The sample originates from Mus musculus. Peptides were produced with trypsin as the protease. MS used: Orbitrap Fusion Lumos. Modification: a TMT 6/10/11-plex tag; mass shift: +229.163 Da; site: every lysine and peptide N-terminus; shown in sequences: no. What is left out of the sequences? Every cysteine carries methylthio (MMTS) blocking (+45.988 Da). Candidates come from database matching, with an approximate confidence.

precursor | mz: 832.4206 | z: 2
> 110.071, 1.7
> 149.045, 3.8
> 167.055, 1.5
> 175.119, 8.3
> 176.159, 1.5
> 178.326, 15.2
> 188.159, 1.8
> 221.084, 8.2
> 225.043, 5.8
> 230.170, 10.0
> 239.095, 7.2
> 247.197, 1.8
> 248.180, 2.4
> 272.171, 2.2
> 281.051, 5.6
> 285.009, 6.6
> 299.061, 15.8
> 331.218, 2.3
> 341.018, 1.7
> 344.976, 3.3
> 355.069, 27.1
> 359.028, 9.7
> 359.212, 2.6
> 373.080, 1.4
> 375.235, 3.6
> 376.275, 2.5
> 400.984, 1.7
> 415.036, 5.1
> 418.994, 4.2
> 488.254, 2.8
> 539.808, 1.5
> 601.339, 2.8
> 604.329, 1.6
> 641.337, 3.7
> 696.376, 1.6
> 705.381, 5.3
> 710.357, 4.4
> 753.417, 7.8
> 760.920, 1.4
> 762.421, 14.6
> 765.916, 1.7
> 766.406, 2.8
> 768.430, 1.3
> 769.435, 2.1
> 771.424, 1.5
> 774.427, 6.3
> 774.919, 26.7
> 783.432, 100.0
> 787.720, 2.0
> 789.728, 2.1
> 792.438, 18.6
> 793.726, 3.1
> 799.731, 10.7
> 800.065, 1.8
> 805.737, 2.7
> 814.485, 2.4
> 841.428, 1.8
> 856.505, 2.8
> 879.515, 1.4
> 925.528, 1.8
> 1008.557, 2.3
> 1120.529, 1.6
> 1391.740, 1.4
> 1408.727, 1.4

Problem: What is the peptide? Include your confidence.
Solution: {"EELVRS(+79.97)HESLR": 0.99}

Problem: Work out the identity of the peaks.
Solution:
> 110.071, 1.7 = immonium H
> 149.045, 3.8 = ?
> 167.055, 1.5 = ?
> 175.119, 8.3 = y1
> 176.159, 1.5 = ?
> 178.326, 15.2 = ?
> 188.159, 1.8 = ?
> 221.084, 8.2 = ?
> 225.043, 5.8 = ?
> 230.170, 10.0 = intact tag
> 239.095, 7.2 = ?
> 247.197, 1.8 = ?
> 248.180, 2.4 = ?
> 272.171, 2.2 = ?
> 281.051, 5.6 = ?
> 285.009, 6.6 = ?
> 299.061, 15.8 = ?
> 331.218, 2.3 = a1
> 341.018, 1.7 = ?
> 344.976, 3.3 = ?
> 355.069, 27.1 = ?
> 359.028, 9.7 = ?
> 359.212, 2.6 = b1
> 373.080, 1.4 = ?
> 375.235, 3.6 = y3
> 376.275, 2.5 = ?
> 400.984, 1.7 = ?
> 415.036, 5.1 = ?
> 418.994, 4.2 = ?
> 488.254, 2.8 = b2
> 539.808, 1.5 = y9-98^2+
> 601.339, 2.8 = b3
> 604.329, 1.6 = y10-98^2+
> 641.337, 3.7 = y5
> 696.376, 1.6 = b10-98^2+
> 705.381, 5.3 = ?
> 710.357, 4.4 = y6-98
> 753.417, 7.8 = ?
> 760.920, 1.4 = ?
> 762.421, 14.6 = ?
> 765.916, 1.7 = ?
> 766.406, 2.8 = ?
> 768.430, 1.3 = ?
> 769.435, 2.1 = ?
> 771.424, 1.5 = ?
> 774.427, 6.3 = ?
> 774.919, 26.7 = ?
> 783.432, 100.0 = prec-98^2+
> 787.720, 2.0 = ?
> 789.728, 2.1 = ?
> 792.438, 18.6 = ?
> 793.726, 3.1 = ?
> 799.731, 10.7 = ?
> 800.065, 1.8 = ?
> 805.737, 2.7 = ?
> 814.485, 2.4 = ?
> 841.428, 1.8 = ?
> 856.505, 2.8 = b5
> 879.515, 1.4 = ?
> 925.528, 1.8 = b6-98
> 1008.557, 2.3 = ?
> 1120.529, 1.6 = ?
> 1391.740, 1.4 = b10-98
> 1408.727, 1.4 = ?

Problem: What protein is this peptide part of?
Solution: Striated muscle-specific serine/threonine-protein kinase (Speg, Q62407), residues 513 to 523.